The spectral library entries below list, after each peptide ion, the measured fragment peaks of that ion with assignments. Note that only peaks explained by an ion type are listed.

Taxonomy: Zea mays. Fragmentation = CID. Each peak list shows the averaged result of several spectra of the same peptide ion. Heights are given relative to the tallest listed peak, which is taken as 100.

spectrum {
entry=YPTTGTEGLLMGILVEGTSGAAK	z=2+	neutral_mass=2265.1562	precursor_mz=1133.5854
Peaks
1334.657 = 29 (b13), 1234.632 = 39 (y13 13C), 1233.637 = 33 (y13), 1164.545 = 51 (b11), 1125.064 = 78 (precursor-17^2), 1124.570 = 50 (precursor-18^2)
1102.597 = 86 (y12), 1052.042 = 31 (y22^2), 1033.505 = 83 (b10), 932.490 = 88 (y10), 920.422 = 64 (b9), 819.410 = 80 (y9)
750.321 = 77 (b7), 722.332 = 20 (a7), 720.344 = 100 (y8), 621.279 = 42 (b6), 591.301 = 69 (y7), 534.285 = 24 (y6)
520.233 = 28 (b5), 463.211 = 35 (b4), 433.234 = 29 (y5)
}
Estimated confidence: 0.99